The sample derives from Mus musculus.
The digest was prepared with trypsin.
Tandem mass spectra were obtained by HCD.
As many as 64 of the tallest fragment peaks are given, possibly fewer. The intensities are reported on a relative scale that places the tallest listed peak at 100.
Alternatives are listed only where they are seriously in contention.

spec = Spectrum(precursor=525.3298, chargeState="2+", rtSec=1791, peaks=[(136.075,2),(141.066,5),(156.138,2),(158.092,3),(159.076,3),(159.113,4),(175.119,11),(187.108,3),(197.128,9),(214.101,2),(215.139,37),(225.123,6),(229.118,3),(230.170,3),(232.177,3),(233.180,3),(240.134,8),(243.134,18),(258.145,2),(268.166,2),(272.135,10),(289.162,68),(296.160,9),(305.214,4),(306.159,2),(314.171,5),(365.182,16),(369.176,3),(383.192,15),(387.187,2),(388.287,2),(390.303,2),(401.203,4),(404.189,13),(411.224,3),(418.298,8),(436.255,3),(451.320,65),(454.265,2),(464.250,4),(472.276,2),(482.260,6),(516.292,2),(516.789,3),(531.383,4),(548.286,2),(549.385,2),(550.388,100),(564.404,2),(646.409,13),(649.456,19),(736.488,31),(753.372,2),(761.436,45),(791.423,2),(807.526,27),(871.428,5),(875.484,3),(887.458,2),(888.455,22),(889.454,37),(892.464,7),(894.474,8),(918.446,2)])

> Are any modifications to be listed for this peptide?
Reportable modification: yes; a TMTpro tag on K7.

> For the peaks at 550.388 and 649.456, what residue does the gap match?
A difference of 99.068 is observed; it matches valine (V), residue mass 99.068.

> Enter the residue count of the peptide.
Its length is 7 residues.

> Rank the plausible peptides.
EIASVVK[TMTpro] (confidence 0.98)

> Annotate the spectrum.
y1 451.320
y2 550.388
y3 649.456
y4 736.488
y5 807.526
b2 243.134
b3 314.171
b4 401.203
b2-H2O 225.123
b3-H2O 296.160
b4-H2O 383.192
b5-H2O 482.260
a2 215.139
internal AS-H2O 141.066
internal AS 159.076
internal SV-CO 159.113
internal SV 187.108
internal ASV-H2O 240.134
internal ASV 258.145
intact tag 305.214

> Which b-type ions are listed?
b2, b3 and b4.

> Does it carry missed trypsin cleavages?
None.